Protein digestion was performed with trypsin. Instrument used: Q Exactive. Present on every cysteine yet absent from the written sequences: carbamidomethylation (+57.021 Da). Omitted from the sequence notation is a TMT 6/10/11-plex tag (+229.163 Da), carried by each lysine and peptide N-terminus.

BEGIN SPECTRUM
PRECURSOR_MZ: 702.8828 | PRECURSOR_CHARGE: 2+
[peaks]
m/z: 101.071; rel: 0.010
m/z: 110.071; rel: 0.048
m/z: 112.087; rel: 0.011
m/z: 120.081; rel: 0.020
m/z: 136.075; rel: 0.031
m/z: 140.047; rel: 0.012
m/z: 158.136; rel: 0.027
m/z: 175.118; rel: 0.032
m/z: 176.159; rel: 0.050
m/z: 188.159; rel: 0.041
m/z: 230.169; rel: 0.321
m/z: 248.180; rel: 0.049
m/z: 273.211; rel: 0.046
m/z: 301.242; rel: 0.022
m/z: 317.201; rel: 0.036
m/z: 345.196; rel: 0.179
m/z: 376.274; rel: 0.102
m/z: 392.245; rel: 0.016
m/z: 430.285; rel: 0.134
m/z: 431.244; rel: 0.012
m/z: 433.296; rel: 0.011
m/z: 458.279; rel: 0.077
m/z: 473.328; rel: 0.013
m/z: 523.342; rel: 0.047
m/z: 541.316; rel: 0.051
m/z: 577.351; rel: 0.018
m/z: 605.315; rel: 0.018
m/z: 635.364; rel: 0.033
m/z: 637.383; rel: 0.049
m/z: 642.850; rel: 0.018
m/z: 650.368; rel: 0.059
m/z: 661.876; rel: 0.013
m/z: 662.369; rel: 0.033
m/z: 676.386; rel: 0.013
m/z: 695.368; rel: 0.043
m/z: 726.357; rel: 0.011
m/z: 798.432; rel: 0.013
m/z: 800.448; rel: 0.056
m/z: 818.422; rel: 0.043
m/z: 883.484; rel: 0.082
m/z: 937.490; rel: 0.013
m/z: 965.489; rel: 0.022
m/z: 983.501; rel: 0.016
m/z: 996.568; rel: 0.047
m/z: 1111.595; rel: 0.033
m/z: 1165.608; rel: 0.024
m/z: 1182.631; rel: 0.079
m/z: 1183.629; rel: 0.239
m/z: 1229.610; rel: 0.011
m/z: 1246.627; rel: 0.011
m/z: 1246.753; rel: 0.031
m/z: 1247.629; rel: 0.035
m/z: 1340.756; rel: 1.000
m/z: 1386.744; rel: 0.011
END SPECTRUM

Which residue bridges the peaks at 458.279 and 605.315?
Taking the difference yields 147.036, in agreement with methionine (M) with oxidation, residue mass 147.035.

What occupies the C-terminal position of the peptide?
Lysine [K].

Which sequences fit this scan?
DIM(ox)YNFK, probability 0.99

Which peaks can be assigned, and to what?
| m/z | ion |
|---|---|
| 120.081 | F immonium |
| 136.075 | Y immonium |
| 230.169 | whole tag |
| 317.201 | a1 |
| 345.196 | b1 |
| 376.274 | y1 |
| 430.285 | a2 |
| 458.279 | b2 |
| 523.342 | y2 |
| 541.316 | b3-64 |
| 605.315 | b3 |
| 637.383 | y3 |
| 800.448 | y4 |
| 818.422 | b5-64 |
| 883.484 | y5-64 |
| 965.489 | b6-64 |
| 996.568 | y6-64 |

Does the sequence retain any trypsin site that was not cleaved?
None.

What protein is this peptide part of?
glycine hydroxymethyltransferase (NEMVEDRAFT_v1g184037, A7S060), residues 296 to 302.

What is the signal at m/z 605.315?
The peak at m/z 605.315 is assigned to b3, which represents the first 3 residues (DIM), charge 1+.